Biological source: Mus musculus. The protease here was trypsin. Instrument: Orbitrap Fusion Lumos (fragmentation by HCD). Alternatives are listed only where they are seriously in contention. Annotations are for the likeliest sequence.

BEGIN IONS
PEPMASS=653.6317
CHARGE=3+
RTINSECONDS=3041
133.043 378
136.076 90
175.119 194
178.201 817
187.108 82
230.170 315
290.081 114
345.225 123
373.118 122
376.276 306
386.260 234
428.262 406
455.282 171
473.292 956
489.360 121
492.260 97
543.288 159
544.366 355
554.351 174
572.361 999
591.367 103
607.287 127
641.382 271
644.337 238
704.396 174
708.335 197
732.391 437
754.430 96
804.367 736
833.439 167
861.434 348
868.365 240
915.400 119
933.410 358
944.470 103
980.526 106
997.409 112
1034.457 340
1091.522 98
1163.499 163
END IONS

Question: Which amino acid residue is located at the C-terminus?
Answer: R, that is, arginine.

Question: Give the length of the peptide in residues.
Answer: Residue count: 15.

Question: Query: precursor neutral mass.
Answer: Taking the proton mass 1.00728 off the m/z and then multiplying by 3 gives 1957.873 Da.

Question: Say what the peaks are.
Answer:
m/z 175.12: y1
m/z 345.23: y3
m/z 492.26: y4
m/z 607.29: y5
m/z 708.34: y6
m/z 868.37: y7
m/z 997.41: y8
m/z 386.26: b2
m/z 473.29: b3
m/z 572.36: b4
m/z 732.39: b5
m/z 861.43: b6
m/z 1091.52: b8
m/z 428.26: y4-CH4SO
m/z 543.29: y5-CH4SO
m/z 644.34: y6-CH4SO
m/z 804.37: y7-CH4SO
m/z 933.41: y8-CH4SO
m/z 1034.46: y9-CH4SO
m/z 1163.50: y10-CH4SO
m/z 455.28: b3-H2O
m/z 554.35: b4-H2O
m/z 944.47: b7-H2O
m/z 544.37: a4
m/z 704.40: a5
m/z 833.44: a6
m/z 187.11: internal VS
m/z 290.08: internal C[+57.0215]E
m/z 133.04: imm(C(cam))
m/z 230.17: cleaved tag

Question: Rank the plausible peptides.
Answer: [+229.1629]-GVSVC[+57.0215]ETEC[+57.0215]TDM[+15.9949]GLR
Conf.: almost certain, 99%

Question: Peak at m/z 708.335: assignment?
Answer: That peak, m/z 708.335, is y6: the last 6 residues (TDMGLR), charge 1+.

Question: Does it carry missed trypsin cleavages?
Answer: No site was missed.

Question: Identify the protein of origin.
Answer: Mitochondrial amidoxime reducing component 2 (Mtarc2, Q922Q1), residues 70 to 84.

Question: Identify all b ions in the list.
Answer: b2, b3, b4, b5, b6 and b8.